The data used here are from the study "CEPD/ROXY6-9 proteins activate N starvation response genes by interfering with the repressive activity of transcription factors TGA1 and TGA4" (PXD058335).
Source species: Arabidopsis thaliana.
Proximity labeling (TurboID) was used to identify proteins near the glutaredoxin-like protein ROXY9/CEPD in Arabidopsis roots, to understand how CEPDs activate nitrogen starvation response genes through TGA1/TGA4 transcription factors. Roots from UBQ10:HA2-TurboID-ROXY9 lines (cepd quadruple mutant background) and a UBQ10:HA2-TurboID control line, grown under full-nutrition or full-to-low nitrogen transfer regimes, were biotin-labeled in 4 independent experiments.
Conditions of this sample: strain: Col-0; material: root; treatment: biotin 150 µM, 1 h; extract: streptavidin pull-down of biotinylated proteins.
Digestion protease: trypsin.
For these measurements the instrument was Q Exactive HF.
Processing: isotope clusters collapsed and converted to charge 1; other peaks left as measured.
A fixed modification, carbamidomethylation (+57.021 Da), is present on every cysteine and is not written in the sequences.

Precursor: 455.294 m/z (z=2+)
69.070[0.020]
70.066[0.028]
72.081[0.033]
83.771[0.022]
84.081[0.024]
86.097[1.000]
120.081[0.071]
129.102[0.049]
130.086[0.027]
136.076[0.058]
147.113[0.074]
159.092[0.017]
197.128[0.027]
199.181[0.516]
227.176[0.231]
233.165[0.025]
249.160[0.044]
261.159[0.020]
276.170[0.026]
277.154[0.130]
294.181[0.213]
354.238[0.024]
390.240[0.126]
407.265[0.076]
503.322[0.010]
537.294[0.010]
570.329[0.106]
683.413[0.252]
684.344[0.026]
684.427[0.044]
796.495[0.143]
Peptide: ILLYIFK
Certainty: 99%
Explained intensity: 91%
Bond coverage: 6 of 6
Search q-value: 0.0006
Neutral mass: 908.573 Da
Order taken from the database: none
Fragment assignments: 86.097 -> imm(L/I) | 199.181 -> a2 | 683.413 -> y5 | 227.176 -> b2 | 294.181 -> y2 | 796.495 -> y6 | 277.154 -> y2-NH3 | 390.240 -> y3-NH3 | 570.329 -> y4 | 407.265 -> y3 | 147.113 -> y1 | 120.081 -> imm(F) | 136.076 -> imm(Y) | 129.102 -> y1-H2O | 130.086 -> y1-NH3 | 276.170 -> y2-H2O | 233.165 -> internal IF-CO | 84.081 -> imm(K-NH3) | 261.159 -> internal IF | 503.322 -> b4